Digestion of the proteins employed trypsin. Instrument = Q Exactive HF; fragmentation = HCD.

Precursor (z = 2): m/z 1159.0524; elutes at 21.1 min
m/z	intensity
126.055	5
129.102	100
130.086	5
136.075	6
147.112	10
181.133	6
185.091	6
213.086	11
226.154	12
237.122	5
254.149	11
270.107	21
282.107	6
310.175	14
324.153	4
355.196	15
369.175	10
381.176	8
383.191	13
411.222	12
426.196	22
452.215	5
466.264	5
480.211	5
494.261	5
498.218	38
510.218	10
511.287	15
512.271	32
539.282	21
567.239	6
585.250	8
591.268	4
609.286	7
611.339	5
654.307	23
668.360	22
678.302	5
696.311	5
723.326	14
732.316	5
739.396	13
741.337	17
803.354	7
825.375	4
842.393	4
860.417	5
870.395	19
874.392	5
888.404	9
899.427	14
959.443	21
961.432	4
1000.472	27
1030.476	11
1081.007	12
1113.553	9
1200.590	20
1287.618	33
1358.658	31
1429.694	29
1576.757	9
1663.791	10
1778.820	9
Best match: [Carbamidomethyl]-VPDGLDSFAASSITC[Carbamidomethyl]AGVTTYK (fairly confident)
Modifications: carbamidomethylation on the N-terminus and carbamidomethylation on C15; Formula: C100H157N25O36S; Mass error: -1.8 ppm; Intensity explained: 85%; Bond coverage: 21 of 21; Precursor neutral mass: 2316.090 Da; Order taken from the database: none
Marked peaks: 129.102 a1, 498.218 internal PDGLD, 1287.618 y12, 512.271 y4, 1358.658 y13, 1429.694 y14, 1000.472 y9, 654.307 b6, 668.360 y6, 426.196 b4, 270.107 internal PDG, 959.443 b9, 539.282 b5, 1200.590 y11, 870.395 b8-H2O, 741.337 b7, 511.287 a5, 723.326 b7-H2O, 899.427 y8, 310.175 y2, 383.191 internal PDGL, 739.396 y7, 1081.007 y21²⁺, 226.154 a2, 411.222 y3, 254.149 b2, 213.086 internal PD, 1030.476 b10, 369.175 b3, 147.112 y1, 1663.791 y16, 888.404 b8, 1113.553 y10, 1576.757 y15, 1778.820 y17, 585.250 internal PDGLDS, 185.091 internal PD-CO, 136.075 Y immonium, 860.417 a8, 494.261 y4-H2O, 611.339 y5, 130.086 y1-NH3